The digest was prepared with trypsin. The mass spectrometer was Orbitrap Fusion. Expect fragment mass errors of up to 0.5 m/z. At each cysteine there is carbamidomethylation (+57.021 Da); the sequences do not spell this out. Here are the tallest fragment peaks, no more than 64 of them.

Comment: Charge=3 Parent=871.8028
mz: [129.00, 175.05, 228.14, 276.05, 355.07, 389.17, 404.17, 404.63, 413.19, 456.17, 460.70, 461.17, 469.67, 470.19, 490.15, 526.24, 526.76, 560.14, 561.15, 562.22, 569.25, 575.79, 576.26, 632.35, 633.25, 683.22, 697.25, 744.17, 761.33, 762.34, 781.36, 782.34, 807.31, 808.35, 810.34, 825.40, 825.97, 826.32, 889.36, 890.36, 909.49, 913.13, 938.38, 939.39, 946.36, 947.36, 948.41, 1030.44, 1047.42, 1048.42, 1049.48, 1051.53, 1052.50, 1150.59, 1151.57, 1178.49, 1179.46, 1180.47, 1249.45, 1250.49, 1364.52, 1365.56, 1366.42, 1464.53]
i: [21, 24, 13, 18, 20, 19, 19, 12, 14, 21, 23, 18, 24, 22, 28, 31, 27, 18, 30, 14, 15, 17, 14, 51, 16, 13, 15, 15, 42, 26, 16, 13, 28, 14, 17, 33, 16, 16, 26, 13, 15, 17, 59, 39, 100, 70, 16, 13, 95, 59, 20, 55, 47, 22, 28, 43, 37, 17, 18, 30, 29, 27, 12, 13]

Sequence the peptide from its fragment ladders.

The precursor has m/z 871.8028 and charge 3+, which gives a neutral mass of 2612.387 Da.

y ions in order from the C-terminus, measured from water plus a proton (19.018):
y1 175.05: +156.03 = R
y2 276.05: +101.00 = T
y3 389.17: +113.12 = L/I
y4 490.15: +100.98 = T
y5 561.15: +71.00 = A
y6 632.35: +71.20 = A
y7 761.33: +128.98 = E
y8 889.36: +128.03 = K/Q
y9 946.36: +57.00 = G
y10 1047.42: +101.06 = T
y11 1178.49: +131.07 = M
y12 1249.45: +70.96 = A
y13 1364.52: +115.07 = D
The last y ion falls 1248.87 short of MH+, which corresponds to an unread stretch

For the b series, read from the N-terminus and start from a proton (1.007):
b(n) 825.40: +824.39 = an unread stretch
b(n) 938.38: +112.98 = L/I
b(n) 1051.53: +113.15 = L/I
b(n) 1150.59: +99.06 = V

From b 1150.59, y 1364.52 and the neutral mass: 99.29 = V

Partial sequence: [gap 824.39]LLVVDAMTG(K/Q)EAATLTR. I and L are not distinguished.

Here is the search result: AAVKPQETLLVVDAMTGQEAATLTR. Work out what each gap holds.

824.39 Da is AAVKPQET, whose residues add up to 824.439.
Total: 2612.384 Da calculated, 2612.387 Da from the precursor.

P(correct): 99%
Identified fragments:
- 175.05: y1
- 276.05: y2
- 389.17: y3
- 490.15: y4
- 561.15: y5
- 632.35: y6
- 761.33: y7
- 889.36: y8
- 946.36: y9
- 1047.42: y10
- 1178.49: y11
- 1249.45: y12
- 1364.52: y13
- 825.40: b8
- 413.19: b8++
- 938.38: b9
- 469.67: b9++
- 1051.53: b10
- 526.24: b10++
- 1150.59: b11
- 575.79: b11++
- 1030.44: y10-NH3
- 807.31: b8-H2O
- 683.22: y13++ or b13++
- 562.22: y5 isotope
- 633.25: y6 isotope
- 762.34: y7 isotope
- 890.36: y8 isotope
- 939.39: b9 isotope
- 947.36: y9 isotope
- 1048.42: y10 isotope
- 1052.50: b10 isotope
- 1179.46: y11 isotope
- 1365.56: y13 isotope